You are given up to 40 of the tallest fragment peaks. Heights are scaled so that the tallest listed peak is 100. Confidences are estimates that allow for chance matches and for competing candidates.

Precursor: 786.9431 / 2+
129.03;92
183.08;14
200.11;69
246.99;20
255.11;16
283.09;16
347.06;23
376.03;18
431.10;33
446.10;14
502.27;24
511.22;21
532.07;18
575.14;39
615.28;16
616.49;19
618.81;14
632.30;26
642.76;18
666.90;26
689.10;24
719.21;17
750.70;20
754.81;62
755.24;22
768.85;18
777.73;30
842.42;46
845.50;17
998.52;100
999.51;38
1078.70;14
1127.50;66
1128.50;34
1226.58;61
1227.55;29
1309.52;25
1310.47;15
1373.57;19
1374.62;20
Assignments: 431.10 (y4), 502.27 (y5), 615.28 (y6), 842.42 (y8), 998.52 (y10), 1127.50 (y11), 1226.58 (y12), 1373.57 (y13), 200.11 (b2), 347.06 (b3), 446.10 (b4), 575.14 (b5), 632.30 (b6), 129.03 (y1-H2O), 183.08 (b2-NH3), 1309.52 (b13-H2O), 777.73 (precursor-H2O²⁺), 999.51 (y10 iso1), 1128.50 (y11 iso1), 1227.55 (y12 iso1), 1310.47 (b13-H2O iso1), 1374.62 (y13 iso1)
Best candidate: AKM[Oxidation]VEGVNILANAVK [99%]
PTMs: oxidation on M3
Chemical formula: C68H121N19O21S
Theoretical neutral mass: 1571.8705 Da
Error: +0.7 ppm
Backbone bonds with an ion: 9 of 14
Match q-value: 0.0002
Protein: Chaperonin GroEL (groEL, Q0KDR7)
Protein positions: 14-28
Species: Cupriavidus necator
Precursor neutral mass: 1571.872 Da

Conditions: Material from Cupriavidus necator H16 was analysed. Recorded for this sample: strain: H16 (ATCC 17699); material: cell pellet; medium: defined minimal medium DSM 55 modified. The peptides come from proteins digested with trypsin. MS/MS acquired on Orbitrap Fusion Lumos. MS2 resolution: low (0.5 m/z tolerance).